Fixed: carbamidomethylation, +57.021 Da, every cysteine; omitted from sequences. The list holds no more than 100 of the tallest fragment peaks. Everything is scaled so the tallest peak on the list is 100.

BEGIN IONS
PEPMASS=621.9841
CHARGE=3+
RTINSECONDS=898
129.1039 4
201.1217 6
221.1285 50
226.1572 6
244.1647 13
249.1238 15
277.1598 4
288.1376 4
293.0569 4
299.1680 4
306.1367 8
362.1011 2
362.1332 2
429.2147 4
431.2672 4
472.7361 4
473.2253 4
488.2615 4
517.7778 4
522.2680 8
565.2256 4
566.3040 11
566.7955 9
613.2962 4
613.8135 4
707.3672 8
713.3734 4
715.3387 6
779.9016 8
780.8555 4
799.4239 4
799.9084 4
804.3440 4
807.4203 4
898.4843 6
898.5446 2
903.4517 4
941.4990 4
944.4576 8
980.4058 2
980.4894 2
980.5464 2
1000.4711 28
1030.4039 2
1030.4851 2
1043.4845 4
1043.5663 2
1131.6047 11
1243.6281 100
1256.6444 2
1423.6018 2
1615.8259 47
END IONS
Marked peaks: y1-H2O 129.1039, y2-NH3 201.1217, a2 221.1285, b2 249.1238, b3-H2O 288.1376, y4 431.2672, y9^2+ 517.7778, y10^2+ 566.3040, b7-H2O 715.3387, y14^2+ 779.9016, y15-H2O^2+ 799.4239, y15-NH3^2+ 799.9084, y10 1131.6047, y15 1615.8259
Possible sequences:
  TFGEQGLPHDTIHVNAK	high
Modified residues: none
Precursor mass error: +1.6 ppm
Explained intensity: 39%
Backbone bonds with an ion: 5 of 16
Stretches of unproven order: T1-F2, E4-L7, H9-H13, V14-K17

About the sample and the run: The sample: organism: Schwanniomyces etchellsii; strain: CECT 11406; material: yeast cells. Digestion of the proteins employed trypsin. Tandem mass spectra were obtained on TripleTOF 6600+.